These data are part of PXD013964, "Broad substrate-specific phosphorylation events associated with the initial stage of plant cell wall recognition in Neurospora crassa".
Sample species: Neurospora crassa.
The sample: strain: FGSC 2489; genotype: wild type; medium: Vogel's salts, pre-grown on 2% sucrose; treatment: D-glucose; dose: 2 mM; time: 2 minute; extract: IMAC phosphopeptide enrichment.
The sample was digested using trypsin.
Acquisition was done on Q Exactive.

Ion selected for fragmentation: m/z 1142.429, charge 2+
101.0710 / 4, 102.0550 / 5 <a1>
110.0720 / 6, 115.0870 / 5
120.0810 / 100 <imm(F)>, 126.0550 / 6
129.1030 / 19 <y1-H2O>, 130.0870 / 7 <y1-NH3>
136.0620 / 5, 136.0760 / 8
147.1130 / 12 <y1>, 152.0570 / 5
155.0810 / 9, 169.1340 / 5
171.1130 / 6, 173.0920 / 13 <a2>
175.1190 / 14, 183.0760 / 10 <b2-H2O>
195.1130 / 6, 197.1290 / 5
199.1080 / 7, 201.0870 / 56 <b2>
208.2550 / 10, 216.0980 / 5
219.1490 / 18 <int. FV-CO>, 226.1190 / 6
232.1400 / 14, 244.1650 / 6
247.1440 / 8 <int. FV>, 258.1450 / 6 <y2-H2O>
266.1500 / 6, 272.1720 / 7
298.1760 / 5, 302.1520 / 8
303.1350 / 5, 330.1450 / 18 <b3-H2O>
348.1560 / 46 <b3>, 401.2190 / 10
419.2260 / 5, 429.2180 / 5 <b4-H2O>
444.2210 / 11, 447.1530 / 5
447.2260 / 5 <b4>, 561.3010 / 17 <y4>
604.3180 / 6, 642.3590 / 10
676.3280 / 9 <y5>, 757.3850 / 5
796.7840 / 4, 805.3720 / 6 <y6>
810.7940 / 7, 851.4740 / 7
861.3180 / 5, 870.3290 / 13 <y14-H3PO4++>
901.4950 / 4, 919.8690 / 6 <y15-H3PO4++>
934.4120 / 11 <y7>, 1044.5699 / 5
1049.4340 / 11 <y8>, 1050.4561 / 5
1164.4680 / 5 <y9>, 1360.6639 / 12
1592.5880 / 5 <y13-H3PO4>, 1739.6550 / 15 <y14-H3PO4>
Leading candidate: EAFVFS(+79.97)DDEDDEEDREEK (confidence 0.99)
Mods: phosphorylation on S6 | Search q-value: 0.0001 | Protein: Nucleolar protein 2 (NCU02511, Q7SHV1) | Taxon: Neurospora crassa | Measured neutral mass: 2282.843 Da | Residues whose order the peaks leave open: E1-A2, F5-E9, R15-E17